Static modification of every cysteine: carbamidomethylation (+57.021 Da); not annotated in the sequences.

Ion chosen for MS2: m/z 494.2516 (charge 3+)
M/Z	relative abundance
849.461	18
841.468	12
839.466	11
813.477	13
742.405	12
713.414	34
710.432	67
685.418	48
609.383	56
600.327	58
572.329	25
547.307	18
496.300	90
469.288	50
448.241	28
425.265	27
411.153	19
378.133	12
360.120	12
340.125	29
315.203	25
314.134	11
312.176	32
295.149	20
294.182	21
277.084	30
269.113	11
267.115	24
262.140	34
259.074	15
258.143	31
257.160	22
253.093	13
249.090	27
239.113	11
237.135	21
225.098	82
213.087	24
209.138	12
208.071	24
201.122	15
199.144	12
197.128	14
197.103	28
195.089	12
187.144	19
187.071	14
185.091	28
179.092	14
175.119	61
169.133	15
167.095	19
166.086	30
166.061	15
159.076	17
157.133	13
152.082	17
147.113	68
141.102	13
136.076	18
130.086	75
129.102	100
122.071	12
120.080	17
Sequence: SHDALTATHVSVDK (90%)
Formula: C62H101N19O23 | Precursor mass error: +0.8 ppm | From protein: Large ribosomal subunit protein bL32 (rpmF, B4ETC5) | Protein's organism: Proteus mirabilis | Order not shown by the fragments: S1-H2, A4-H9, S11-V12
Assigned peaks: 129.102 [y1-18] | 130.086 [y1-17] | 147.113 [y1] | 197.103 [a2] | 225.098 [b2] | 262.140 [y2] | 340.125 [b3] | 448.241 [y4] | 547.307 [y5]
Probable co-eluting peptide: M[Oxidation]ETIAIHR/2 at m/z 493.76, with 175.119 [y1] | 277.084 [b2] | 312.176 [y2] | 378.133 [b3] | 425.265 [y3] | 496.300 [y4] | 609.383 [y5] | 710.432 [y6]

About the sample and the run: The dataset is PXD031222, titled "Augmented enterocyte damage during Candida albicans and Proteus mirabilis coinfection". Species listed for the study: Candida albicans and Proteus mirabilis HI4320. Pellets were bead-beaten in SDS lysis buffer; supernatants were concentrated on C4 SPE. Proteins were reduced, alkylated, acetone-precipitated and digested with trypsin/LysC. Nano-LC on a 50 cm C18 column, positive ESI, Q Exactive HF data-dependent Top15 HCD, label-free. Sample details: strain: HI4320; medium: KBM cell culture medium; treatment: none (unconditioned medium); time: 5 h. Digestion enzyme: trypsin. The instrument was Q Exactive HF.